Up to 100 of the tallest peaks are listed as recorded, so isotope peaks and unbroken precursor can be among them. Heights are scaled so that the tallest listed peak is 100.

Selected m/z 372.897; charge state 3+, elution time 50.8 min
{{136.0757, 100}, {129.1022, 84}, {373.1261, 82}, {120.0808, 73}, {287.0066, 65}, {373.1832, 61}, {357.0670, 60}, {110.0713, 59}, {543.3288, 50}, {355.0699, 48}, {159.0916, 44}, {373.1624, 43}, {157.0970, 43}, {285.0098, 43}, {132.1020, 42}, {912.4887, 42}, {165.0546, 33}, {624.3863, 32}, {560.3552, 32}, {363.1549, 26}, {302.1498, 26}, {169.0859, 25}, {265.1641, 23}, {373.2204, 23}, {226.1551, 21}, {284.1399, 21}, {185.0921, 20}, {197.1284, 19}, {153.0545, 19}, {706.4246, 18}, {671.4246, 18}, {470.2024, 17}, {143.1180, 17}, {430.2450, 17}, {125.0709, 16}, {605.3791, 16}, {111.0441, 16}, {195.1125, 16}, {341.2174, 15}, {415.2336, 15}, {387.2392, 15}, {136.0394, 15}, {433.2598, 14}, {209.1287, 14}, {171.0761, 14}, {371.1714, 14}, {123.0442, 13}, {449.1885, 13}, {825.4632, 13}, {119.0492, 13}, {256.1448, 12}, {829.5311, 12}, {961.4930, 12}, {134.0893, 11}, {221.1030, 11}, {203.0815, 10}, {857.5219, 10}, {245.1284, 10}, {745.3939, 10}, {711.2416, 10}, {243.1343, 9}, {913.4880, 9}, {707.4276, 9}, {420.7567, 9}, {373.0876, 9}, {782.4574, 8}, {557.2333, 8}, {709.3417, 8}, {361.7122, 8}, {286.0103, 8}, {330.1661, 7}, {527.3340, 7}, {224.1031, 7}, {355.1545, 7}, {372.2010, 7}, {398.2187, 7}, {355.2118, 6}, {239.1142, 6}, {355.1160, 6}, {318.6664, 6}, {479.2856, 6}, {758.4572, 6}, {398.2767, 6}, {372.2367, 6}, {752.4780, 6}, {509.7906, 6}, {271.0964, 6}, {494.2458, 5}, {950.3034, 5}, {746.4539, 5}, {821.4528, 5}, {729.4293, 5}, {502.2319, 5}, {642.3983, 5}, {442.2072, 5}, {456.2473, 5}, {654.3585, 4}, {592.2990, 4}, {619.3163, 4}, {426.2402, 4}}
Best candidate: KPFGLKVSQL
Est. probability: 99%
Modified residues: none; Explained intensity: 15%; Backbone bonds with an ion: 6 of 9; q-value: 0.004; From protein: Fatty acid synthase (FASN, P49327); Position in protein: 528-537; Organism: Homo sapiens; Observed mass: 1115.669 Da; Order taken from the database: K1-P2, F3-G4, V7-S8
Annotation: 120.0808 immonium F, 543.3288 b5, 132.1020 y1, 226.1551 b2, 671.4246 b6, 430.2450 b4, 209.1287 b2-17, 829.5311 a8, 857.5219 b8, 243.1343 y2-17, 420.7567 b8-17^2, 330.1661 y3-17, 355.2118 b3-18, 752.4780 b7-18

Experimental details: Organism(s): Homo sapiens. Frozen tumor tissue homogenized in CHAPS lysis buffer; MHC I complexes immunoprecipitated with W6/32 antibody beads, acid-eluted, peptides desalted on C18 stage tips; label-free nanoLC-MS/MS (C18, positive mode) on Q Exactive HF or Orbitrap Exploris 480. The sample: material: lung tumor tissue; clinical group: non-small cell lung carcinoma; extract: MHC class I immunoprecipitation (W6/32), eluted peptides. The peptides went into the measurement without being digested by a protease.